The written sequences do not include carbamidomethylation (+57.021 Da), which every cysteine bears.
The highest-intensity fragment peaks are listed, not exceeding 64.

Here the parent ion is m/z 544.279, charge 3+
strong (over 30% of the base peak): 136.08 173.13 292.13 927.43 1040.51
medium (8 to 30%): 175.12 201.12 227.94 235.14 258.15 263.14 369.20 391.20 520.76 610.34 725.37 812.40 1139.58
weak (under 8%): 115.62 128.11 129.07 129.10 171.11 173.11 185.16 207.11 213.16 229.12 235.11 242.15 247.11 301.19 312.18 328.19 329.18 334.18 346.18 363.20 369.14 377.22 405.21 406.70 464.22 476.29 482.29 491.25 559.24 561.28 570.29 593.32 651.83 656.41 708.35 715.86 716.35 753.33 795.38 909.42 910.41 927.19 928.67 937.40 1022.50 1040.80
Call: SLGAYVIDSDQLGHR - very high
PTMs: none
Chemical formula: C70H111N21O24
Monoisotopic mass: 1629.8111 Da
Matched intensity: 91%
Protein match: Bifunctional coenzyme A synthase (Coasy, A0AAX6R193)
Residues: 383-397
Taxon: Heterocephalus glaber
Interpreted peaks: y1 (175.12) | y2 (312.18) | y3 (369.20) | y4 (482.29) | y5 (610.34) | y6 (725.37) | y7 (812.40) | y7²⁺ (406.70) | y8 (927.43) | y8²⁺ (464.22) | y9 (1040.51) | y9²⁺ (520.76) | y10 (1139.58) | y10²⁺ (570.29) | y11²⁺ (651.83) | y13²⁺ (715.86) | b2 (201.12) | b3 (258.15) | b4 (329.18) | y5-NH3 (593.32) | y6-NH3 (708.35) | y8-H2O (909.42) | y8-NH3 (910.41) | y9-H2O (1022.50) | a2 (173.13) | a4 (301.19) | internal-GA (129.07) | internal-LG (171.11) | internal-VI-CO (185.16) | internal-AY-CO (207.11) | internal-VI (213.16) | internal-ID (229.12) | internal-AY (235.11) | internal-YV-CO (235.14) | internal-QL (242.15) | internal-YV (263.14) | internal-GAY (292.13) | internal-VID (328.19) | internal-AYV (334.18) | internal-GAYV (391.20) | internal-LGAY (405.21) | internal-YVID (491.25) | imm(Y) (136.08)

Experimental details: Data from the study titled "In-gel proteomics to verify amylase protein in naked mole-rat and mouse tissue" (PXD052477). Species in the dataset: Mus musculus and Heterocephalus glaber. Sample details: extract: in-gel tryptic digest. Protease for the digest: trypsin. Tandem mass spectra were obtained on Orbitrap Exploris 480 by means of HCD fragmentation.